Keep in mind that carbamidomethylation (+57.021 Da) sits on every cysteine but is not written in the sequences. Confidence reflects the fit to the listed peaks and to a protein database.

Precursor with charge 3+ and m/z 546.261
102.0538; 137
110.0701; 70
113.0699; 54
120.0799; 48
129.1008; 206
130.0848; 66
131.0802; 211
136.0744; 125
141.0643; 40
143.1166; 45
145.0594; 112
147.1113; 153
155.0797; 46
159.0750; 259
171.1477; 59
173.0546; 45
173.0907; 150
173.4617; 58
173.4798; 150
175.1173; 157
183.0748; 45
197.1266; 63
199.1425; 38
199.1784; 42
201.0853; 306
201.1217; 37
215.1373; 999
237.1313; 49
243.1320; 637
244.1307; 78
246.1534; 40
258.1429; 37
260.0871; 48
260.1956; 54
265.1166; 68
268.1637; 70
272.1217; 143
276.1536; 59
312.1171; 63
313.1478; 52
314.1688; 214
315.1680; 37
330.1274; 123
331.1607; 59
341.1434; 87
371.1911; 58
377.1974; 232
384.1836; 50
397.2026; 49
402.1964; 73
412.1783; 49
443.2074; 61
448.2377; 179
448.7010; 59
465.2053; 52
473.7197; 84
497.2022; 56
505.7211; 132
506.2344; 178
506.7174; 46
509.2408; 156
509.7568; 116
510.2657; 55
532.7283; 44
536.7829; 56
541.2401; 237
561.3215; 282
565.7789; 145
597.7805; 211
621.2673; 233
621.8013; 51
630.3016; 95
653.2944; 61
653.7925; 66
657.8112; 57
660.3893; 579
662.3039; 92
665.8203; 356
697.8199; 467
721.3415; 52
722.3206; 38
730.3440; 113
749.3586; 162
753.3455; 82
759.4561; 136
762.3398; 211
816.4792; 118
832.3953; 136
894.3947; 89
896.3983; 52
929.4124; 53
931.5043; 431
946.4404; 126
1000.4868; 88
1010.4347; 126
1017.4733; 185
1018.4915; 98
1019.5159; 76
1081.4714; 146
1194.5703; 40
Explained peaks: 215.1373 is a2, 243.1320 is b2, 697.8199 is y12 2+, 665.8203 is y12-CH4SO 2+, 541.2401 is y9 2+, 621.2673 is y5, 377.1974 is y3, 314.1688 is b3, 762.3398 is y13 2+, 597.7805 is y10 2+, 1017.4733 is y9-CH4SO, 506.2344 is y4, 749.3586 is y6, 175.1173 is y1, 509.2408 is y9-CH4SO 2+, 1081.4714 is y9, 565.7789 is y10-CH4SO 2+, 102.0538 is Imm-E, 832.3953 is y7-CH4SO, 505.7211 is y8 2+, 946.4404 is y8-CH4SO, 1010.4347 is y8, 330.1274 is EAE internal, 730.3440 is y13-CH4SO 2+, 630.3016 is y11-CH4SO 2+, 662.3039 is y11 2+, 473.7197 is y8-CH4SO 2+, 753.3455 is y13-H2O 2+, 653.7925 is y11-NH3 2+, 312.1171 is EAE-H2O internal, 443.2074 is b4, 653.2944 is y11-H2O 2+, 448.7010 is y7 2+, 497.2022 is y8-NH3 2+, 896.3983 is y7, 532.7283 is y9-NH3 2+, 246.1534 is y2, 1194.5703 is y10
Assignment: LEAEIANM[+15.9949]KDEMAR
Confidence in the match: 99%
Alternative assignments: none found
Modified residues: oxidation on M8; Chemical formula: C66H113N19O25S2; Calculated mass: 1635.7596 Da; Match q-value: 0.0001; Order not fixed by the main ion series: none

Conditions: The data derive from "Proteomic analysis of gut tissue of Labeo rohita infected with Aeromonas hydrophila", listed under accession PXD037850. Material from Labeo rohita was analysed. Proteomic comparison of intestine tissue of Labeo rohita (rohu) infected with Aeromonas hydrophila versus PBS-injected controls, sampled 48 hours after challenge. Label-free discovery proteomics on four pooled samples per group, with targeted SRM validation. Conditions of this sample: material: intestine tissue; treatment: vehicle (PBS injection); time: 48 hours post infection. Peptides were produced with trypsin as the protease. Mass spectrometer: Orbitrap Fusion. Fragmentation method: HCD.